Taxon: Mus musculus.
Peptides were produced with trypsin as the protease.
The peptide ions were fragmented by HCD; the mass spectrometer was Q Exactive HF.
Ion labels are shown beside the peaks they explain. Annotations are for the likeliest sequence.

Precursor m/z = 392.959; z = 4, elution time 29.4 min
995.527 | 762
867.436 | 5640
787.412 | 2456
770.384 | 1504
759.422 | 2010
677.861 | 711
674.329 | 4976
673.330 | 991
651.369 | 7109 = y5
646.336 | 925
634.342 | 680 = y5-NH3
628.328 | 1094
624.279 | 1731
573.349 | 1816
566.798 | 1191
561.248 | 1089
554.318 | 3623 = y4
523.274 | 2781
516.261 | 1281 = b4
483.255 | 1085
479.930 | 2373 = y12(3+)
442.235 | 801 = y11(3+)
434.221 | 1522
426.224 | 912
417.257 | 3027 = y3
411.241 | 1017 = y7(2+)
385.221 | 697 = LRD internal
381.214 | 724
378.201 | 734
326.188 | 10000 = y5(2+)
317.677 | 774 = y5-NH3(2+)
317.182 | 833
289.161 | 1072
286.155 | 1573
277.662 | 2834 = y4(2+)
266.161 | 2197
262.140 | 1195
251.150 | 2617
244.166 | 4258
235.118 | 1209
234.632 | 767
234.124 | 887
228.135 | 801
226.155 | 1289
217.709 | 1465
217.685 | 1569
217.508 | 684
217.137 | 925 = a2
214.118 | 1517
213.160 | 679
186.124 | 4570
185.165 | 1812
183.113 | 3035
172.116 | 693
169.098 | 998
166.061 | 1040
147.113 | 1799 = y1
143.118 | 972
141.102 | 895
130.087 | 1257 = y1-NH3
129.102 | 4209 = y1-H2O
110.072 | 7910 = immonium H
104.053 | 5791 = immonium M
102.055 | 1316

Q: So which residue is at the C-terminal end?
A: The residue is lysine (K).

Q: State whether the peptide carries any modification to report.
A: No.

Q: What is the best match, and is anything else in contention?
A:
1. MLRDMTGLPHNRK	0.99

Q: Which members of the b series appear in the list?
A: b4.

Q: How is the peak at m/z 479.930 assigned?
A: m/z: 479.930 | Ion: y12(3+) | Description: the last 12 residues (LRDMTGLPHNRK), charge 3+

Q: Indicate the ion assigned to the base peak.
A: At m/z 326.188: y5(2+), corresponding to the last 5 residues (PHNRK), charge 2+.

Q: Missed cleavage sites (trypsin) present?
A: Number missed: 2, directly after R3 and R12.